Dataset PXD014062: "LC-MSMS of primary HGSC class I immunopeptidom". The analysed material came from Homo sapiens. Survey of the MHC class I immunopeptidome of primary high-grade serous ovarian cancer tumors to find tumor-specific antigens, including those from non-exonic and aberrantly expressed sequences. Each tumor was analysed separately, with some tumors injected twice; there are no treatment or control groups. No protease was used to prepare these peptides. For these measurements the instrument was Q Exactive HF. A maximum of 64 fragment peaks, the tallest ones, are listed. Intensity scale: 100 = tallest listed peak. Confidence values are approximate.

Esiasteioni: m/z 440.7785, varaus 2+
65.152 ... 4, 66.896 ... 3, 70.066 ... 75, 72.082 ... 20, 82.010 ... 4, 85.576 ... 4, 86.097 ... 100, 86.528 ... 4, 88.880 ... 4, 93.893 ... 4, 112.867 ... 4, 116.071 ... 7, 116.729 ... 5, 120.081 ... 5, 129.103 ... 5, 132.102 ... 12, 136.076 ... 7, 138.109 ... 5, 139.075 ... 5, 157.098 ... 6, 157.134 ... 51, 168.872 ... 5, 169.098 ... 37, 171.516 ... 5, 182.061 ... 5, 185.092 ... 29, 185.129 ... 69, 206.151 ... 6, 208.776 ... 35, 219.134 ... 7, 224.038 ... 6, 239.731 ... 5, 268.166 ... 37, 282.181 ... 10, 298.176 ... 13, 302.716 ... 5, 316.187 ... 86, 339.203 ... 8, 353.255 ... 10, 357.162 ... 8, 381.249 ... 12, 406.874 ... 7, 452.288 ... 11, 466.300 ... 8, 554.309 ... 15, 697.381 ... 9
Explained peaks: Imm-P (70.066); Imm-V (72.082); Imm-L/I (86.097); a2 (157.134); b2 (185.129); y2 (219.134); PVA internal (268.166); b3 (282.181); y3-H2O (298.176); y3 (316.187); a4 (353.255); b4 (381.249); b5 (452.288)
Leading candidate: ALPVALPTV
Estimated probability: 0.98
Other candidates: none found
Formula: C42H73N9O11 | Theoretical neutral mass: 879.5430 Da | Error: -0.6 ppm | Share of listed intensity explained: 64% | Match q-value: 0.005 | From protein: InaD-like protein (PATJ, Q8NI35) | Taxon: Homo sapiens